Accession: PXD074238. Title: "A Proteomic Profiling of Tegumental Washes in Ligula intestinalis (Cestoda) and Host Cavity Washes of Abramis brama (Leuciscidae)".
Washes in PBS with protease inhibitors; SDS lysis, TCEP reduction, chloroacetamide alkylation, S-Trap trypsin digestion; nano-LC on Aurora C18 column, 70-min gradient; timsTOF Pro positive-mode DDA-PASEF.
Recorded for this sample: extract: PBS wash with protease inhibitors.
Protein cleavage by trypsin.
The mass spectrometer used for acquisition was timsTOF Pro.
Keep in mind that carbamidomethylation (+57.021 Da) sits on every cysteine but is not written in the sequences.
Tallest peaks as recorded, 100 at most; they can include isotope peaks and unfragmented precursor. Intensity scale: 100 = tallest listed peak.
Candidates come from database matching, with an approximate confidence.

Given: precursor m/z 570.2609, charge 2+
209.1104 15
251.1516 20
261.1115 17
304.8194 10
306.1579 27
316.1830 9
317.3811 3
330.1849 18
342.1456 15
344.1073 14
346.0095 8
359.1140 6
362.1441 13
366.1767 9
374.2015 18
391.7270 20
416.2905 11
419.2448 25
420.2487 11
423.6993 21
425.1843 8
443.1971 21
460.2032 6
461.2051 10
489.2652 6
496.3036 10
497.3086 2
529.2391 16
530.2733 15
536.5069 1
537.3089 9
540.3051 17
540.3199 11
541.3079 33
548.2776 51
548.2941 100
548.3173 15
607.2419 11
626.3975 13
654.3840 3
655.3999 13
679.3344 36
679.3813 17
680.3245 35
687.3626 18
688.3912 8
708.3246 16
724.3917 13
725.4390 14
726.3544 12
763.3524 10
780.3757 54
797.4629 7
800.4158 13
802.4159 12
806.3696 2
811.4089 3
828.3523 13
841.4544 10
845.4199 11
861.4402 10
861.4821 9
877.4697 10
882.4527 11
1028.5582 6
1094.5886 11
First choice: (pyro)-QFTTMELMR (secure)
Formula: C49H78N12O15S2 | Theoretical neutral mass: 1138.5151 Da | Precursor error: -6.9 ppm | Matched intensity: 32% | Bonds covered: 5 of 8 | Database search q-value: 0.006 | Measured neutral mass: 1138.507 Da | Order not shown by the fragments: Q1-T3, M8-R9
Peak identities: 306.1579 -> y2, 342.1456 -> b3-H2O, 419.2448 -> y3, 420.2487 -> y3 isotope, 443.1971 -> b4-H2O, 461.2051 -> b4, 530.2733 -> y4-H2O, 548.2941 -> y4, 679.3344 -> y5, 763.3524 -> y6-NH3, 780.3757 -> y6